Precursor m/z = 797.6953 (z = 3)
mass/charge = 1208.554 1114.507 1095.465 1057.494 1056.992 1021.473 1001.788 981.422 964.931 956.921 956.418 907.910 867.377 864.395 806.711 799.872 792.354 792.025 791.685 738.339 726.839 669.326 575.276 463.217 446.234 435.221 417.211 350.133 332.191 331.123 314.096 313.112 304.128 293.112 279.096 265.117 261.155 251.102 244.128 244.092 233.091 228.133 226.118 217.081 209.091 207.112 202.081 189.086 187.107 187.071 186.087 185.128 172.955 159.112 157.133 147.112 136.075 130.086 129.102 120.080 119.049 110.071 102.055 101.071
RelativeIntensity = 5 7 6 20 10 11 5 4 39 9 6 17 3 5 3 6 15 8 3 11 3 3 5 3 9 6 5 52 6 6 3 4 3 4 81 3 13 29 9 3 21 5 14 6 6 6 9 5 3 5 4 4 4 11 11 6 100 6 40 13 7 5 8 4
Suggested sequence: YDALNSEFDKLNNEYENANK (0.99)
Mods: none
Formula: C103H151N27O39
Mass error: -0.9 ppm
Backbone bonds with an ion: 17 of 19
Precursor neutral mass: 2390.064 Da
Order not shown by the fragments: F8-K10
Ions assigned:
immonium E: 102.055
immonium F: 120.080
y1-H2O: 129.102
y1-NH3: 130.086
immonium Y: 136.075
y1: 147.112
internal-AL-CO: 157.133
internal-AL: 185.128
internal-NA: 186.087
internal-DA: 187.071
internal-SE-CO: 189.086
internal-NS: 202.081
internal-SE: 217.081
internal-LN: 228.133
internal-NE: 244.092
y2-NH3: 244.128
a2: 251.102
y2: 261.155
internal-EY-CO: 265.117
b2: 279.096
internal-EY: 293.112
internal-NSE-H2O: 313.112
internal-NSE: 331.123
y3: 332.191
b3: 350.133
a4: 435.221
y4: 446.234
b4: 463.217
y5: 575.276
y6: 738.339
parent-H2O^3: 791.685
parent-NH3^3: 792.025
parent-NH3^3 13C: 792.354
y13^2: 799.872
y14^2: 864.395
y7: 867.377
y15^2: 907.910
y16-NH3^2: 956.418
y16-NH3^2 13C: 956.921
y16^2: 964.931
y8: 981.422
y17^2: 1021.473
y18^2: 1056.992
y18^2 13C: 1057.494
y9: 1095.465
y19^2: 1114.507
y10: 1208.554

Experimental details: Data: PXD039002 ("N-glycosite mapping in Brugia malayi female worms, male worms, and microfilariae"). The biological material was derived from Brugia malayi. Sample details: material: whole worms; time: adult male; treatment: PNGase F deglycosylation in 18O water; extract: total tryptic peptides (no enrichment). The digestion used trypsin. The mass spectrometer used for acquisition was Q Exactive.